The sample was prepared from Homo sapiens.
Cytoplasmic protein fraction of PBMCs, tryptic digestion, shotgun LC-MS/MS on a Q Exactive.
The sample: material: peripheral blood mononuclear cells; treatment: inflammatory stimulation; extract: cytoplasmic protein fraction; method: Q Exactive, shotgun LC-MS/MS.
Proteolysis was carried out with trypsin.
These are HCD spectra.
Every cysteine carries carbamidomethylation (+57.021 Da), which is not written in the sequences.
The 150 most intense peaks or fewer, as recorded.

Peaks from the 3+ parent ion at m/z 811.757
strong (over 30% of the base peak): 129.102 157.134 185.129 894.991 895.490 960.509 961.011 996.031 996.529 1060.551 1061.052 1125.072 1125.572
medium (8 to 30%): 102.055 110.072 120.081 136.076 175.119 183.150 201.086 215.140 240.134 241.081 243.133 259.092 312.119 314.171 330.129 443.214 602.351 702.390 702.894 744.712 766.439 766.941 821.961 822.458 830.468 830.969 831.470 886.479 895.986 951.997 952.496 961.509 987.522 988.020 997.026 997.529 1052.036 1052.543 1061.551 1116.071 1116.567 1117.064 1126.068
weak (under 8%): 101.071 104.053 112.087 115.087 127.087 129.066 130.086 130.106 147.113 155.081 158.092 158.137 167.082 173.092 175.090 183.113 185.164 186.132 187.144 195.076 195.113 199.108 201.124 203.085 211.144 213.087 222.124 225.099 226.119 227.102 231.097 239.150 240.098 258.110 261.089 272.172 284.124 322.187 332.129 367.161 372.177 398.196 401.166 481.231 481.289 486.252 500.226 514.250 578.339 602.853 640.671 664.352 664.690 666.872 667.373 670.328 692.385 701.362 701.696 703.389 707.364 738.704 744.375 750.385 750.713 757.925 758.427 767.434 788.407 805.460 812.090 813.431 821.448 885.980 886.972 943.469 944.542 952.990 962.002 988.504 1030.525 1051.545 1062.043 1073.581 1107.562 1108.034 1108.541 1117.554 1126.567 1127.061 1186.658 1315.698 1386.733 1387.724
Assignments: 175.119 y(1) +R, 322.187 y(2) +F, 578.339 y(4) +KQ, 692.385 y(5) +N, 481.289 y(7)(2+) +RL, 602.351 y(9)(2+) +LE, 666.872 y(10)(2+) +E, 702.390 y(11)(2+) +A, 766.439 y(12)(2+) +K, 830.468 y(13)(2+) +Q, 894.991 y(14)(2+) +E, 960.509 y(15)(2+) +M, 996.031 y(16)(2+) +A, 1060.551 y(17)(2+) +E, 707.364 y(17)(3+), 1125.072 y(18)(2+) +E, 750.385 y(18)(3+), 185.129 b(2) +AL, 314.171 b(3) +E, 443.214 b(4) +E, 514.250 b(5) +A, 158.092 y(1)-NH3, 944.542 y(7)-NH3, 1073.581 y(8)-NH3, 757.925 y(12)-NH3(2+), 821.961 y(13)-NH3(2+), 885.980 y(14)-H2O(2+), 886.479 y(14)-NH3(2+), 951.997 y(15)-NH3(2+), 987.522 y(16)-NH3(2+), 1051.545 y(17)-H2O(2+), 1052.036 y(17)-NH3(2+), 1116.071 y(18)-H2O(2+), 1116.567 y(18)-NH3(2+), 157.134 a(2), 486.252 a(5), 173.092 int(EA-CO), 175.090 int(AM-CO), 201.086 int(EA), 203.085 int(AM), 215.140 int(LE-CO), 231.097 int(EE-CO), 240.098 int(EQ-H2O), 241.081 int(EE-H2O), 243.133 int(LE), 258.110 int(EQ), 259.092 int(EE), 261.089 int(ME), 312.119 int(EEA-H2O), 330.129 int(EEA), 332.129 int(EAM), 372.177 int(LEE), 101.071 imm Q, 102.055 imm E, 104.053 imm M, 112.087 imm R-NH3, 120.081 imm F, 158.137 a(2) M+1, 186.132 b(2) M+1, 602.853 y(9)(2+) M+1, 667.373 y(10)(2+) M+1, 702.894 y(11)(2+) M+1, 703.389 y(11)(2+) M+2, 750.713 y(18)(3+) M+1, 758.427 y(12)-NH3(2+) M+1, 766.941 y(12)(2+) M+1, 822.458 y(13)-NH3(2+) M+1, 830.969 y(13)(2+) M+1, 831.470 y(13)(2+) M+2, 895.490 y(14)(2+) M+1, 895.986 y(14)(2+) M+2, 952.496 y(15)-NH3(2+) M+1, 952.990 y(15)-NH3(2+) M+2, 961.011 y(15)(2+) M+1, 961.509 y(15)(2+) M+2, 962.002 y(15)(2+) M+3, 988.020 y(16)-NH3(2+) M+1, 996.529 y(16)(2+) M+1, 997.026 y(16)(2+) M+2, 997.529 y(16)(2+) M+3, 1052.543 y(17)-NH3(2+) M+1, 1061.052 y(17)(2+) M+1, 1061.551 y(17)(2+) M+2, 1117.064 y(18)-NH3(2+) M+1, 1125.572 y(18)(2+) M+1, 1126.068 y(18)(2+) M+2, 1126.567 y(18)(2+) M+3
First choice: ALEEAMEQKAELERLNKQFR
Conf.: 0.99
Theoretical neutral mass: 2432.2482 Da; Cleavages seen: 15 of 19; Taxon: Homo sapiens